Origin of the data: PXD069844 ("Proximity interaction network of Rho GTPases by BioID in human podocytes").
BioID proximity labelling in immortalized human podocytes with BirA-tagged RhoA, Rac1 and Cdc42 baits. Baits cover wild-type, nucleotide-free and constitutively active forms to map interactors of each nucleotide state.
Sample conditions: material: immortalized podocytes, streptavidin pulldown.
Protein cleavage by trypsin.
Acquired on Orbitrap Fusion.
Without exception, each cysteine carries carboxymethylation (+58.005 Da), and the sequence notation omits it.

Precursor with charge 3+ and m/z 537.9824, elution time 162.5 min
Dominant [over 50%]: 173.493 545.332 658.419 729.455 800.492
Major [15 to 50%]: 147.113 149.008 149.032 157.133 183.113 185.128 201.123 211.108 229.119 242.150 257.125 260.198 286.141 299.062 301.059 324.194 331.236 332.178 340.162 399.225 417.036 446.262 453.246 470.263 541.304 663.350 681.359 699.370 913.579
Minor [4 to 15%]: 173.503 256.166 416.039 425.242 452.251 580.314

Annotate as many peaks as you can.
147.11: y1+ +K, 260.20: y2+ +I, 331.24: y3+ +A, 446.26: y4+ +D, 545.33: y5+ +V, 658.42: y6+ +I, 729.46: y7+ +A, 800.49: y8+ +A, 913.58: y9+ +L, 229.12: b2+ +EV, 470.26: b4+ +IQ, 699.37: b6+ +QT, 211.11: b2-H2O+, 324.19: b3-H2O+, 452.25: b4-H2O+, 580.31: b5-H2O+, 681.36: b6-H2O+, 201.12: a2+, 157.13: LA-CO internal, 185.13: LA internal, 242.15: IQ internal, 256.17: LAA internal, 257.13: QQ internal, 286.14: VDA internal, 399.23: AIVD internal

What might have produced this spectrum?
EVIQQTLAAIVDAIK
Confidence: confident

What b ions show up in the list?
b2, b4 and b6.

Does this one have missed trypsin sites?
No missed cleavages.

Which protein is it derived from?
Ankyrin repeat domain-containing protein 11 (ANKRD11, Q6UB99), residues 2409 to 2423.